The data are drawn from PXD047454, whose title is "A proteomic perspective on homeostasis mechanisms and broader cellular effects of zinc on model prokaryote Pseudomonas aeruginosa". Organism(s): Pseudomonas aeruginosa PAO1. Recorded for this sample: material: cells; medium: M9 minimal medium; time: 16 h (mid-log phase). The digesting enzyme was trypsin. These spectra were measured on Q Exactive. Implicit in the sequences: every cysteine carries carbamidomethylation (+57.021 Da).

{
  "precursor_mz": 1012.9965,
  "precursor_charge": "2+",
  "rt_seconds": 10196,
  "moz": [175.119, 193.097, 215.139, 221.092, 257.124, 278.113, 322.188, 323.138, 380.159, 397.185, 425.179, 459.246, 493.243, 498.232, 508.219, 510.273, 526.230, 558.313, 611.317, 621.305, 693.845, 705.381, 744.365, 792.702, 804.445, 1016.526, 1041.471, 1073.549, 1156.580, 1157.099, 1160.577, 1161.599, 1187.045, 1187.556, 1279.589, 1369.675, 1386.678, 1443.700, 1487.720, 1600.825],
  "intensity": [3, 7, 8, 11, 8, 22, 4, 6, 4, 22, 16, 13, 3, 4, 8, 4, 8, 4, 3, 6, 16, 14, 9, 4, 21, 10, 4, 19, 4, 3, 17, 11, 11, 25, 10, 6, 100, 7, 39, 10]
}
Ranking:
* GYGFITPESGPDVFVHFR: 0.99
Modified residues: none
Mass error: -0.4 ppm
Share of listed intensity explained: 74%
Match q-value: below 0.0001
From protein: Probable cold-shock protein (PA0456, Q9I662)
Location: 16-33
Annotated peaks: 175.119: y(1); 193.097: a(2); 215.139: int(IT); 221.092: b(2); 278.113: b(3); 322.188: y(2); 397.185: a(4); 425.179: b(4); 459.246: y(3); 558.313: y(4); 621.305: b(6)-H2O; 693.845: y(12)^2; 705.381: y(5); 744.365: y(13)^2; 804.445: y(6); 1016.526: y(8); 1073.549: y(9); 1160.577: y(10); 1386.678: y(12); 1487.720: y(13); 1600.825: y(14)